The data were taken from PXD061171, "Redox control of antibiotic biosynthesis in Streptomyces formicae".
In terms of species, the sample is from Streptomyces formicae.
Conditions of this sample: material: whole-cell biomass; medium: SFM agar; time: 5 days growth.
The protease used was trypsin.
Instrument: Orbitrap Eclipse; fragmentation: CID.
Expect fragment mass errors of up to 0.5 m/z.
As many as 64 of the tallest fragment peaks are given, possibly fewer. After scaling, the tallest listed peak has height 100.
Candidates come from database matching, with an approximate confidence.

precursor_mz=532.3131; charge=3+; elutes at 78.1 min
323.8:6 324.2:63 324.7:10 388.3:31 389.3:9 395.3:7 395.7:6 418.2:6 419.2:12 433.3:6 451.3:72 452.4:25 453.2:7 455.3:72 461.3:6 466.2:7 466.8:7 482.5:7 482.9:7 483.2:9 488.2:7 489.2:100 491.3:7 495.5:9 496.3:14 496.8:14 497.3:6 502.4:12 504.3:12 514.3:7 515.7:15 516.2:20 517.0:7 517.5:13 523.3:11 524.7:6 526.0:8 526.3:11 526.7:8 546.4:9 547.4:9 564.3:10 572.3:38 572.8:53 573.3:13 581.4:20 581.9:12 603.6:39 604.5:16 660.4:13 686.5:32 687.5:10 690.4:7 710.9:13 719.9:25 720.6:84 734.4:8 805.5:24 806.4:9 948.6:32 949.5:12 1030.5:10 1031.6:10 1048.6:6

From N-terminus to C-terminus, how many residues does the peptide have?
11 residues.

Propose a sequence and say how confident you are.
* [+304.2071]-RADFDALLLTR	secure, 99%

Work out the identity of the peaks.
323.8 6 ?
324.2 63 b3 2+
324.7 10 ?
388.3 31 ?
389.3 9 ?
395.3 7 ?
395.7 6 ?
418.2 6 ?
419.2 12 ?
433.3 6 a1
451.3 72 ?
452.4 25 ?
453.2 7 ?
455.3 72 b5 2+
461.3 6 b1
466.2 7 ?
466.8 7 ?
482.5 7 ?
482.9 7 ?
483.2 9 ?
488.2 7 ?
489.2 100 ?
491.3 7 ?
495.5 9 ?
496.3 14 ?
496.8 14 ?
497.3 6 ?
502.4 12 y4
504.3 12 a2
514.3 7 b2-H2O
515.7 15 ?
516.2 20 ?
517.0 7 ?
517.5 13 ?
523.3 11 ?
524.7 6 ?
526.0 8 ?
526.3 11 precursor-H2O 3+
526.7 8 ?
546.4 9 ?
547.4 9 ?
564.3 10 ?
572.3 38 ?
572.8 53 ?
573.3 13 ?
581.4 20 ?
581.9 12 ?
603.6 39 b8 2+
604.5 16 ?
660.4 13 b9 2+
686.5 32 y6
687.5 10 y6 isotope
690.4 7 ?
710.9 13 b10 2+
719.9 25 ?
720.6 84 ?
734.4 8 ?
805.5 24 ?
806.4 9 ?
948.6 32 y8
949.5 12 y8 isotope
1030.5 10 ?
1031.6 10 ?
1048.6 6 ?

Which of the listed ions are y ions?
y4, y6 and y8.

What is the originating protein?
FAD-binding protein (KY5_6674, A0A291QJE3), residues 107 to 117.

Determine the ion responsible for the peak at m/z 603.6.
m/z 603.6 corresponds to b8 2+, i.e. the first 8 residues (RADFDALL), charge 2+.

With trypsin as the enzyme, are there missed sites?
The chain stayed uncut after R1, which makes 1.